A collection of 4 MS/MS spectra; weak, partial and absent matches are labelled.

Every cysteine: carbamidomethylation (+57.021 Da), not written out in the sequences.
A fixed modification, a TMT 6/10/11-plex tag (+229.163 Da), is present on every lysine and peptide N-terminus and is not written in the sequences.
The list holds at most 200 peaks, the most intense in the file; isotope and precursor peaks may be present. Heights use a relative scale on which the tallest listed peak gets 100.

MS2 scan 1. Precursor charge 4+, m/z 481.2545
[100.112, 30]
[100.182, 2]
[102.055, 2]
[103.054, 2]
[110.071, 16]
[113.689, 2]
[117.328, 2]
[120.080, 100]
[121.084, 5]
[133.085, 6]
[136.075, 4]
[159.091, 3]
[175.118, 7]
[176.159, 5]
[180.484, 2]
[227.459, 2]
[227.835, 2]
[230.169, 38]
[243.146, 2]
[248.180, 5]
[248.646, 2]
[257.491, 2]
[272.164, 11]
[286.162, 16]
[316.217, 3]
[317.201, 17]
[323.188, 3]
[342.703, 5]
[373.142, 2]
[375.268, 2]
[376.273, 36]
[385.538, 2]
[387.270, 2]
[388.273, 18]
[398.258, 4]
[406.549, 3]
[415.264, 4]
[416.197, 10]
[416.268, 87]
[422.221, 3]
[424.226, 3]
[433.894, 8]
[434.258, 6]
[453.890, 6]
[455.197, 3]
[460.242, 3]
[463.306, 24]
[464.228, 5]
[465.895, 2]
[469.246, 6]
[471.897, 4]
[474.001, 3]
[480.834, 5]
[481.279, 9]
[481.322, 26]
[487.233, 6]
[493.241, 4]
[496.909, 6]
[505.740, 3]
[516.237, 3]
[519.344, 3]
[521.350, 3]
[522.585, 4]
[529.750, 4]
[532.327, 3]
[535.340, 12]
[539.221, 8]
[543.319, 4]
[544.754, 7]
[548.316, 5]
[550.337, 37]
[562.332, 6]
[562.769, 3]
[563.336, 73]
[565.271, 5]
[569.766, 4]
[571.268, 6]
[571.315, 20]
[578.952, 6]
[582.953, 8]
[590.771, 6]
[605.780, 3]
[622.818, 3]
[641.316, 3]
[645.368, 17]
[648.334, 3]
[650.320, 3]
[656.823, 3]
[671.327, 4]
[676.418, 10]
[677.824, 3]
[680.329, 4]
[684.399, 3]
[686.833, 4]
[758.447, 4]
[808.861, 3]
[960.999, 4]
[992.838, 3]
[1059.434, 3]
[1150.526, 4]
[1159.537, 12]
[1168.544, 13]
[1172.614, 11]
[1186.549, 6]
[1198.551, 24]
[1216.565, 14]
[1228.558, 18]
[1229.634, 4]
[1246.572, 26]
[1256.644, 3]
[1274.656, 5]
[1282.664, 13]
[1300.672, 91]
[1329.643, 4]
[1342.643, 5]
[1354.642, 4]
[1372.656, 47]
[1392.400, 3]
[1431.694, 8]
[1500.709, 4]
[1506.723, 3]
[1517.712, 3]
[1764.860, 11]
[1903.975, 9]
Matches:
  SVFLSALSQGDSSK + a calcium ion in place of two protons (+37.947 Da) (site open) (90%)
Species: Nematostella vectensis; Observed mass: 1920.989 Da
Matched peaks:
| m/z | ion |
|---|---|
| 376.273 | y1+ +K |
| 463.306 | y2+ +S |
| 550.337 | y3+ +S |
| 544.754 | y8++ |
| 1159.537 | y9+ +A |
| 1246.572 | y10+ +S |
| 680.329 | y11++ +L |
| 1506.723 | y12+ +F |
| 317.201 | b1+ +S |
| 416.268 | b2+ +V |
| 563.336 | b3+ +F |
| 676.418 | b4+ +L |
| 1372.656 | b11+ |
| 532.327 | y3-H2O+ |
| 571.268 | y9-H2O++ |
| 1228.558 | y10-H2O+ |
| 671.327 | y11-H2O++ |
| 398.258 | b2-H2O+ |
| 1354.642 | b11-H2O+ |
| 388.273 | a2+ |
| 535.340 | a3+ |
| 120.080 | Imm-F |
| 230.169 | intact tag |
| 121.084 | Imm-F isotope |

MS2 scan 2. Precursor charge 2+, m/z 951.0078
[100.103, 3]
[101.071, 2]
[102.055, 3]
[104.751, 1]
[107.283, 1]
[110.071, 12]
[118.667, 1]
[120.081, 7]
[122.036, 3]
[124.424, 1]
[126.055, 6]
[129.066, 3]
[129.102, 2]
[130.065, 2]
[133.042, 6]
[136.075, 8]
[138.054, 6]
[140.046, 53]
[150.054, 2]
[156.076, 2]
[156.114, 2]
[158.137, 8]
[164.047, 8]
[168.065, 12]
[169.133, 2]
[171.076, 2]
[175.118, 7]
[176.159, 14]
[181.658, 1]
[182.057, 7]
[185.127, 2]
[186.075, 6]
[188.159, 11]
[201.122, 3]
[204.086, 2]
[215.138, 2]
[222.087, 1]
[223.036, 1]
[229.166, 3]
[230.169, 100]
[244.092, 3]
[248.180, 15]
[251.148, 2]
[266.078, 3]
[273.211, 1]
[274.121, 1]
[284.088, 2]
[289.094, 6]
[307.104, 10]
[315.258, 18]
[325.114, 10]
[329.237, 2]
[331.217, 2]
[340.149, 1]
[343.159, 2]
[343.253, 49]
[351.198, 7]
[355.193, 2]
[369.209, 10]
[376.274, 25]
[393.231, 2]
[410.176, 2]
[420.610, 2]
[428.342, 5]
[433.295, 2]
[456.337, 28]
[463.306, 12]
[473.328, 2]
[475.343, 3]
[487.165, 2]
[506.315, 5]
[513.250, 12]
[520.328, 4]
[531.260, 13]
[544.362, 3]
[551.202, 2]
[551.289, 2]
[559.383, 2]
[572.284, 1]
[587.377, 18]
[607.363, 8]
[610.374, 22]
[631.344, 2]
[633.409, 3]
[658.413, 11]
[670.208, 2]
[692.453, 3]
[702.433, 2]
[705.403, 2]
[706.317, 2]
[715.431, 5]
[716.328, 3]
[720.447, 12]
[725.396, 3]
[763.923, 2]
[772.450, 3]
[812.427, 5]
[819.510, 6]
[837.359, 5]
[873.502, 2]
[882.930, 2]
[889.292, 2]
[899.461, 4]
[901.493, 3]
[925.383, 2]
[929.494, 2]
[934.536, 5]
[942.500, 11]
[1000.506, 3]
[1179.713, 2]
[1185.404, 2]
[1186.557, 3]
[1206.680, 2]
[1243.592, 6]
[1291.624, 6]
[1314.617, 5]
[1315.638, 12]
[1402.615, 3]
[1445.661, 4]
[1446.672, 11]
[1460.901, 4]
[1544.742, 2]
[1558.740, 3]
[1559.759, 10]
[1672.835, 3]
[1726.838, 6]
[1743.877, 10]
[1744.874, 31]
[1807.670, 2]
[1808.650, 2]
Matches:
  LLMAGGETSSDFSK (99%)
Species: Nematostella vectensis; Observed mass: 1900.001 Da
Matched peaks:
| m/z | ion |
|---|---|
| 376.274 | y1+ +K |
| 463.306 | y2+ +S |
| 610.374 | y3+ +F |
| 725.396 | y4+ +D |
| 812.427 | y5+ +S |
| 899.461 | y6+ +S |
| 1000.506 | y7+ +T |
| 1186.557 | y9+ +GE |
| 1243.592 | y10+ +G |
| 1314.617 | y11+ +A |
| 1445.661 | y12+ +M |
| 1558.740 | y13+ +L |
| 343.253 | b1+ +L |
| 456.337 | b2+ +L |
| 587.377 | b3+ +M |
| 658.413 | b4+ +A |
| 715.431 | b5+ +G |
| 772.450 | b6+ +G |
| 901.493 | b7+ +E |
| 1291.624 | b11+ |
| 315.258 | a1+ |
| 428.342 | a2+ |
| 559.383 | a3+ |
| 873.502 | a7+ |
| 942.500 | p-NH3++ |
| 244.092 | internal GGE |
| 102.055 | Imm-E |
| 120.081 | Imm-F |
| 230.169 | intact tag |

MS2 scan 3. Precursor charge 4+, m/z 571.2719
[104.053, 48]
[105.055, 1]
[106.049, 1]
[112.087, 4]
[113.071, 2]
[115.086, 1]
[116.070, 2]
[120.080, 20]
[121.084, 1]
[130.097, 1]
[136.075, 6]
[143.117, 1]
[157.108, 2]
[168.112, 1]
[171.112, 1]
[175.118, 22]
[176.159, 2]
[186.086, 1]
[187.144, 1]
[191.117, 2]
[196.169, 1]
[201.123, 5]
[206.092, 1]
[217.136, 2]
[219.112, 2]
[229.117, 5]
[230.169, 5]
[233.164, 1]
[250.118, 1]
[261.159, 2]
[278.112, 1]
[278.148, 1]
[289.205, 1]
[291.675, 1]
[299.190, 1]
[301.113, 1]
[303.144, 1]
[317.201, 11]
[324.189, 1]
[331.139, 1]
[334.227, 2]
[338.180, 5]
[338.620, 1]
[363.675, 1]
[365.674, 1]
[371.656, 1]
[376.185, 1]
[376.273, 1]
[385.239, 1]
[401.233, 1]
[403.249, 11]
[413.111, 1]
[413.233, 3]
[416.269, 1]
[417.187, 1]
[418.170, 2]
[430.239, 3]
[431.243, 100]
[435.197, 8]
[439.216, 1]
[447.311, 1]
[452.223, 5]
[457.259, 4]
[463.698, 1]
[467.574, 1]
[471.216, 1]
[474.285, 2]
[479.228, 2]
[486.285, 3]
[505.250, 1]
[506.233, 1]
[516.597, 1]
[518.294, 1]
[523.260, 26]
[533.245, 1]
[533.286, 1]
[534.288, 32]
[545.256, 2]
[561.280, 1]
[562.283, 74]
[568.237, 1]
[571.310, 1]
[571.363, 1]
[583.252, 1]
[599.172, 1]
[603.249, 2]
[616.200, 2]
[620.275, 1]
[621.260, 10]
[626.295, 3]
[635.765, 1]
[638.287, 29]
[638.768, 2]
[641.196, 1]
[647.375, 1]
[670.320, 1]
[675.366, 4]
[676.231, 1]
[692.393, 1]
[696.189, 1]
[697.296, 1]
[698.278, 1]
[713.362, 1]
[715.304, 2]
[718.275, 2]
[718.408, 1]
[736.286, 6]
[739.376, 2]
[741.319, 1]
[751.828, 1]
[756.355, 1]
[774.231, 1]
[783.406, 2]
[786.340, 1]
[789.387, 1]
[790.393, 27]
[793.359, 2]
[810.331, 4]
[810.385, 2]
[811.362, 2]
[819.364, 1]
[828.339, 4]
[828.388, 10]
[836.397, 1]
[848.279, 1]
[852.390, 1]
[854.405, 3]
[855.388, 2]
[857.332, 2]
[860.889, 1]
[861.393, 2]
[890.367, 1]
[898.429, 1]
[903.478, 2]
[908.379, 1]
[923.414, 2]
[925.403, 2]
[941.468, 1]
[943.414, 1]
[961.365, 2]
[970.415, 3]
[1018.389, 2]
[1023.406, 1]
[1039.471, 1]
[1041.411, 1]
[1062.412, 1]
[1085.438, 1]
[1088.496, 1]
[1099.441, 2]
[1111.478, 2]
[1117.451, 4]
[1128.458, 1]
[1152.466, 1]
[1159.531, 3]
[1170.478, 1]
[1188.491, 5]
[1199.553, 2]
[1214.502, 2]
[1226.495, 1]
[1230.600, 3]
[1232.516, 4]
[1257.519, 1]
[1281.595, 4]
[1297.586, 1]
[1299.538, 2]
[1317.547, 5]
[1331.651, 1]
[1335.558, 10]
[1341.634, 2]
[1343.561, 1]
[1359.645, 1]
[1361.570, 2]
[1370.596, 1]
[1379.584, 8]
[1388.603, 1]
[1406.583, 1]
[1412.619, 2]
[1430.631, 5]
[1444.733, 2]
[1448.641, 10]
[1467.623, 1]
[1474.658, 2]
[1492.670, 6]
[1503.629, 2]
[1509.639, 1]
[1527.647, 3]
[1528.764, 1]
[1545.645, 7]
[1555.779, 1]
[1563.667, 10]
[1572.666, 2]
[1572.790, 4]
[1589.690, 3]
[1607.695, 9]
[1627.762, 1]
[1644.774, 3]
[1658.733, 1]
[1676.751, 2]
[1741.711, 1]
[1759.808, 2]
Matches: not identified
Observed mass: 2281.058 Da

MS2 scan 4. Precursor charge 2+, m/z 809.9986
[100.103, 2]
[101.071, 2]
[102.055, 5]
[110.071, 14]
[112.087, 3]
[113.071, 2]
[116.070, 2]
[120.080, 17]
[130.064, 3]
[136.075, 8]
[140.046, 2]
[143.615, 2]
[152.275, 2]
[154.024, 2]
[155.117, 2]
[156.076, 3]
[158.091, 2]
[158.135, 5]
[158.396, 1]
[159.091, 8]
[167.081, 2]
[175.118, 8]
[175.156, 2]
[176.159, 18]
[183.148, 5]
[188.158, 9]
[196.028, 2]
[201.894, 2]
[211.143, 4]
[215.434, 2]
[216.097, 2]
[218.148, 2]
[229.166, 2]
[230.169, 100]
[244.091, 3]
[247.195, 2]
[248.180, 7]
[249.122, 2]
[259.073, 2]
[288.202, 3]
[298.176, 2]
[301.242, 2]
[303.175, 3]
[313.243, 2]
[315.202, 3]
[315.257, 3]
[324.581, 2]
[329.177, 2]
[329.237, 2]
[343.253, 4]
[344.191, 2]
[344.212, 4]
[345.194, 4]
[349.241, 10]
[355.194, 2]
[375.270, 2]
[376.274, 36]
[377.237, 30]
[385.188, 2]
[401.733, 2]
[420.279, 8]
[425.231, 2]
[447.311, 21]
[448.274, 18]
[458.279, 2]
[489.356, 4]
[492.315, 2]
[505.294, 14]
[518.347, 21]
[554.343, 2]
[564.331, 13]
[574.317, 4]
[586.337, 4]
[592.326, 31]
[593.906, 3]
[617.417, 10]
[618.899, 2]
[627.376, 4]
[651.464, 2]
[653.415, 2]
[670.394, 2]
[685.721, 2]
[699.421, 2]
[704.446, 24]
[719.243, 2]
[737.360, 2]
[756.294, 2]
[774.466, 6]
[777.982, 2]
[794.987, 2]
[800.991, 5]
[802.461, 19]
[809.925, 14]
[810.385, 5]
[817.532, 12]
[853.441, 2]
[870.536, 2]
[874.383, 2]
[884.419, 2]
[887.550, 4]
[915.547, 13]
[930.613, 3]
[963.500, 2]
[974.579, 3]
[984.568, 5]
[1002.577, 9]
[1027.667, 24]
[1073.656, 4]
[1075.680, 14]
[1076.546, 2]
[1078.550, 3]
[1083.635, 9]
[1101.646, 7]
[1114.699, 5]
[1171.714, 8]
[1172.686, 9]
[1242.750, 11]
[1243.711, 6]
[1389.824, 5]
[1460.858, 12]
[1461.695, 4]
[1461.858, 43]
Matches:
  FAGSPIISVAAK (99%)
Species: Nematostella vectensis; Observed mass: 1617.983 Da
Matched peaks:
| m/z | ion |
|---|---|
| 376.274 | y1+ +K |
| 447.311 | y2+ +A |
| 518.347 | y3+ +A |
| 617.417 | y4+ +V |
| 704.446 | y5+ +S |
| 817.532 | y6+ +I |
| 930.613 | y7+ +I |
| 1027.667 | y8+ +P |
| 1114.699 | y9+ +S |
| 1171.714 | y10+ +G |
| 1242.750 | y11+ +A |
| 377.237 | b1+ +F |
| 448.274 | b2+ +A |
| 505.294 | b3+ +G |
| 592.326 | b4+ +S |
| 802.461 | b6+ +PI |
| 915.547 | b7+ +I |
| 1002.577 | b8+ +S |
| 1101.646 | b9+ +V |
| 1172.686 | b10+ +A |
| 1243.711 | b11+ +A |
| 574.317 | b4-H2O+ |
| 984.568 | b8-H2O+ |
| 1083.635 | b9-H2O+ |
| 349.241 | a1+ |
| 420.279 | a2+ |
| 564.331 | a4+ |
| 774.466 | a6+ |
| 887.550 | a7+ |
| 974.579 | a8+ |
| 1073.656 | a9+ |
| 800.991 | p-H2O++ |
| 183.148 | internal PI-CO |
| 211.143 | internal PI |
| 216.097 | internal AGS |
| 298.176 | internal SPI |
| 355.194 | internal GSPI |
| 120.080 | Imm-F |
| 230.169 | intact tag |

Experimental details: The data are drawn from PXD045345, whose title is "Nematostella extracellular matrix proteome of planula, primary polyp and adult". Origin (species): Nematostella vectensis. Cleaved with trypsin. These spectra were measured on Q Exactive.